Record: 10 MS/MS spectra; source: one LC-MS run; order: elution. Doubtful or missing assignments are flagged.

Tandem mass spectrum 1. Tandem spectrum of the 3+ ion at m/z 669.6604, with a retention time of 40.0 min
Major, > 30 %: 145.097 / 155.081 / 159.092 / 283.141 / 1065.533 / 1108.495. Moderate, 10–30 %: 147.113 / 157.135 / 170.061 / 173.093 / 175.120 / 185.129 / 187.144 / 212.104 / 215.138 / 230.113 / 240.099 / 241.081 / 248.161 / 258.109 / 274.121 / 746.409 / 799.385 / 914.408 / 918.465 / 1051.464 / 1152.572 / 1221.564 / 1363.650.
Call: ATQETIAALGHDTGEYTTK (0.99)
Share of listed intensity explained: 65%
What each peak is:
m/z 145.097: a2
m/z 147.113: y1
m/z 155.081: b2-H2O
m/z 157.135: int. IA-CO
m/z 173.093: b2
m/z 185.129: int. IA
m/z 187.144: int. TI-CO
m/z 212.104: int. TQ-H2O
m/z 215.138: int. TI
m/z 230.113: int. TQ
m/z 240.099: int. QE-H2O
m/z 248.161: y2
m/z 258.109: int. QE
m/z 283.141: b3-H2O
m/z 799.385: y7
m/z 914.408: y8
m/z 1051.464: y9
m/z 1108.495: y10
m/z 1363.650: y13

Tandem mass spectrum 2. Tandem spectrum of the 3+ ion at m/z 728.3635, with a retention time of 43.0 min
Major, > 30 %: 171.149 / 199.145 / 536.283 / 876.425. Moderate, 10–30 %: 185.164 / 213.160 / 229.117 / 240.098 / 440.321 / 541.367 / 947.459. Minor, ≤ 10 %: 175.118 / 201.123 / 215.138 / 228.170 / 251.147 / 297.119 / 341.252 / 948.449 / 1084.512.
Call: VVEQGATSDVLHAPQDPYTR (0.90)
Share of listed intensity explained: 82%
What each peak is:
m/z 171.149: a2
m/z 175.118: y1
m/z 185.164: int. VL-CO
m/z 199.145: b2
m/z 201.123: int. VE-CO
m/z 213.160: int. VL
m/z 229.117: int. VE
m/z 536.283: y4
m/z 876.425: y7
m/z 947.459: y8
m/z 1084.512: y9

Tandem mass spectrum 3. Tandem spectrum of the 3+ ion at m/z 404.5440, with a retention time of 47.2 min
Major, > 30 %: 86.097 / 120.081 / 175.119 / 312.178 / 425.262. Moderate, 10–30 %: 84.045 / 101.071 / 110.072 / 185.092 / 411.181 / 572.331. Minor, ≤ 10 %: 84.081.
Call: DPQADLFLHR (0.90)
Share of listed intensity explained: 95%
What each peak is:
m/z 84.045: imm(Q-NH3)
m/z 86.097: imm(L/I)
m/z 101.071: imm(Q)
m/z 110.072: imm(H)
m/z 120.081: imm(F)
m/z 175.119: y1
m/z 185.092: a2
m/z 312.178: y2
m/z 425.262: y3
m/z 572.331: y4

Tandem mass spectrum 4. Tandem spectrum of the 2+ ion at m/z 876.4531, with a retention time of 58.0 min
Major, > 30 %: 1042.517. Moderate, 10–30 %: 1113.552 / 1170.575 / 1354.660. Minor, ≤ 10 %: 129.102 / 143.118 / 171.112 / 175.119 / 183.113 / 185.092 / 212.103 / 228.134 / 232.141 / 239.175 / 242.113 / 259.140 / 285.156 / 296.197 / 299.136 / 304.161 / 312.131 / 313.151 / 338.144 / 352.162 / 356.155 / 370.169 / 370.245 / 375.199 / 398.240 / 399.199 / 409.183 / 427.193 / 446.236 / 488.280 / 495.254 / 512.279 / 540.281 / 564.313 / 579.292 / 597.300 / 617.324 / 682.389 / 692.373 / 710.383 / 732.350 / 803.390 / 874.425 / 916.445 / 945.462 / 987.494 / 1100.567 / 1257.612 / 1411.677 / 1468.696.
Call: LGIGGPSGAPAAADELAER (0.99)
Share of listed intensity explained: 80%
What each peak is:
m/z 143.118: a2
m/z 171.112: b2
m/z 175.119: y1
m/z 185.092: int. PS
m/z 212.103: int. GGP
m/z 228.134: int. GIG
m/z 242.113: int. GPS
m/z 285.156: int. GIGG
m/z 299.136: int. GGPS
m/z 304.161: y2
m/z 313.151: int. PSGA
m/z 370.245: a5
m/z 375.199: y3
m/z 398.240: b5
m/z 488.280: y4
m/z 564.313: b7-H2O
m/z 617.324: y5
m/z 682.389: a9
m/z 692.373: b9-H2O
m/z 710.383: b9
m/z 732.350: y6
m/z 803.390: y7
m/z 874.425: y8
m/z 945.462: y9
m/z 1042.517: y10
m/z 1113.552: y11
m/z 1170.575: y12
m/z 1257.612: y13
m/z 1354.660: y14
m/z 1411.677: y15
m/z 1468.696: y16

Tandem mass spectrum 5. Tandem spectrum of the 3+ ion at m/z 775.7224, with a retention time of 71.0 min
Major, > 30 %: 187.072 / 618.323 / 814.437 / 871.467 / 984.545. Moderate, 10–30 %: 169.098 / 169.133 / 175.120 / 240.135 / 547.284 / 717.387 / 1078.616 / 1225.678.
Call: DASSM[Oxidation]LAGVDHGALLGPVASGVER (0.90)
Share of listed intensity explained: 86%
What each peak is:
m/z 175.120: y1
m/z 187.072: b2
m/z 547.284: y5
m/z 618.323: y6
m/z 717.387: y7
m/z 814.437: y8
m/z 871.467: y9
m/z 984.545: y10
m/z 1225.678: y13

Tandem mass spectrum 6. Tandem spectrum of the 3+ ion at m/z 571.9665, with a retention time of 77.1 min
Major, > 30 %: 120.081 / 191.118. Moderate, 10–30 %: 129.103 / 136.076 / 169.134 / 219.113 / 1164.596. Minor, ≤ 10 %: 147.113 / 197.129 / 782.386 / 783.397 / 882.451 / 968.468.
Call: AFFALPVDNFTTKDK (0.90)
Share of listed intensity explained: 83%
What each peak is:
m/z 120.081: imm(F)
m/z 129.103: y1-H2O
m/z 147.113: y1
m/z 169.134: int. PV-CO
m/z 191.118: a2
m/z 197.129: int. PV
m/z 219.113: b2
m/z 968.468: y8
m/z 1164.596: y10

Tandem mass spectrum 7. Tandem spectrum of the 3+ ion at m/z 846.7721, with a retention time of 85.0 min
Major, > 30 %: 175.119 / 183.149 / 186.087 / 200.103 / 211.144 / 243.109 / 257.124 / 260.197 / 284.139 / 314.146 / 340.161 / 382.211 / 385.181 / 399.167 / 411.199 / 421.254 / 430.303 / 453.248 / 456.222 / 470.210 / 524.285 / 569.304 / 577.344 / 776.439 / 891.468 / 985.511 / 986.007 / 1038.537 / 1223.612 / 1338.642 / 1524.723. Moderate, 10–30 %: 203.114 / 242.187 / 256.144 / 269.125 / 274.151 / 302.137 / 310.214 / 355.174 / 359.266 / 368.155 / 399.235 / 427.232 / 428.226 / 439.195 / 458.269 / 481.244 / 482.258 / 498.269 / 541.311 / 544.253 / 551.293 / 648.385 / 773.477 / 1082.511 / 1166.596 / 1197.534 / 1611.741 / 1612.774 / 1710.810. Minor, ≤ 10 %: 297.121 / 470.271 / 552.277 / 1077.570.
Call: AAGGQALPIVGDVRDDDDITEAVLK (0.90)
Share of listed intensity explained: 42%
What each peak is:
m/z 186.087: int. AGG
m/z 200.103: b3
m/z 242.187: y2-H2O
m/z 243.109: int. GGQ
m/z 257.124: b4
m/z 260.197: y2
m/z 302.137: int. TEA
m/z 310.214: int. PIV
m/z 314.146: int. AGGQ
m/z 359.266: y3
m/z 368.155: b5-NH3
m/z 385.181: b5
m/z 428.226: a6
m/z 430.303: y4
m/z 439.195: b6-NH3
m/z 456.222: b6
m/z 482.258: int. PIVGD
m/z 541.311: a7
m/z 551.293: b7-H2O
m/z 552.277: b7-NH3
m/z 569.304: b7
m/z 773.477: y7
m/z 985.511: y18²⁺
m/z 986.007: y18²⁺ M+1
m/z 1077.570: y20²⁺

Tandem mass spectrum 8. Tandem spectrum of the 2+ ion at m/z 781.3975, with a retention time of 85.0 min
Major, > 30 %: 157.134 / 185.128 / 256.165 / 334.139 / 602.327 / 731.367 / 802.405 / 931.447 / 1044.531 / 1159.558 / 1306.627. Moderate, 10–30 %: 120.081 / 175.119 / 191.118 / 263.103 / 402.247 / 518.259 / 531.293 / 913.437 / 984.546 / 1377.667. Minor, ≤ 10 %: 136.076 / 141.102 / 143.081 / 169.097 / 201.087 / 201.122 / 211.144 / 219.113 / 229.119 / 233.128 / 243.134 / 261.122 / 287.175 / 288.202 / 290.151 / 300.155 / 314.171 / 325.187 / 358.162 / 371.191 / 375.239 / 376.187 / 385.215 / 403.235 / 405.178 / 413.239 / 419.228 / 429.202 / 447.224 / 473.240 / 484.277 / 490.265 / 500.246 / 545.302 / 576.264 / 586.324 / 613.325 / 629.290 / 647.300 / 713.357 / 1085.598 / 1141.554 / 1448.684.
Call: LAAFDLEAEAENLR (0.99)
Share of listed intensity explained: 89%
What each peak is:
m/z 120.081: imm(F)
m/z 143.081: int. AA
m/z 157.134: a2
m/z 175.119: y1
m/z 185.128: b2
m/z 191.118: int. AF-CO
m/z 201.087: int. EA
m/z 201.122: int. DL-CO
m/z 219.113: int. AF
m/z 229.119: int. DL
m/z 243.134: int. LE
m/z 256.165: b3
m/z 263.103: int. FD
m/z 288.202: y2
m/z 290.151: int. AAF
m/z 314.171: int. LEA
m/z 334.139: int. AFD
m/z 358.162: int. DLE
m/z 375.239: a4
m/z 376.187: int. FDL
m/z 385.215: y3-NH3
m/z 402.247: y3
m/z 403.235: b4
m/z 405.178: int. AAFD
m/z 447.224: int. AFDL
m/z 490.265: a5
m/z 500.246: b5-H2O
m/z 518.259: b5
m/z 531.293: y4
m/z 602.327: y5
m/z 713.357: y6-H2O
m/z 731.367: y6
m/z 802.405: y7
m/z 913.437: y8-H2O
m/z 931.447: y8
m/z 1044.531: y9
m/z 1141.554: y10-H2O
m/z 1159.558: y10
m/z 1306.627: y11
m/z 1377.667: y12

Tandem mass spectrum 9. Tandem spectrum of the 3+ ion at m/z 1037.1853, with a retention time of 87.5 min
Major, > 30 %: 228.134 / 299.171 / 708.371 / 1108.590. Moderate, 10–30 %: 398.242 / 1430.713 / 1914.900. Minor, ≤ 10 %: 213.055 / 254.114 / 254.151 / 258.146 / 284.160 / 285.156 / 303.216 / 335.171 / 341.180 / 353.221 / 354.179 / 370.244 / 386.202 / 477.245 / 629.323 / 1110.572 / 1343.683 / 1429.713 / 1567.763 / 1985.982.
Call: INAVSPSVLEDAPSYHSSFPGFVPVSSYR (0.60)
What each peak is:
m/z 228.134: b2
m/z 258.146: int. AVS
m/z 284.160: int. VSP
m/z 285.156: int. NAV
m/z 299.171: b3
m/z 370.244: a4
m/z 398.242: b4
m/z 708.371: y6
m/z 1108.590: y10
m/z 1429.713: y13

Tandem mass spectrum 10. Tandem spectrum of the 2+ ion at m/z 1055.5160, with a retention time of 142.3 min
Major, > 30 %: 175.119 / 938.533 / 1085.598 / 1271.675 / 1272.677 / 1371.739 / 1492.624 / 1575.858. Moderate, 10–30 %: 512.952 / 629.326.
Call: DADYAGFVWFPVLPELDR (0.90)
Share of listed intensity explained: 54%
What each peak is:
m/z 175.119: y1
m/z 629.326: y5
m/z 938.533: y8
m/z 1085.598: y9
m/z 1271.675: y10

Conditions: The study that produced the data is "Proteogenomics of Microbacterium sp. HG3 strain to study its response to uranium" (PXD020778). This one is from Microbacterium sp. Sample conditions: strain: HG3. The digesting enzyme was trypsin. The peptides were measured on Q Exactive HF.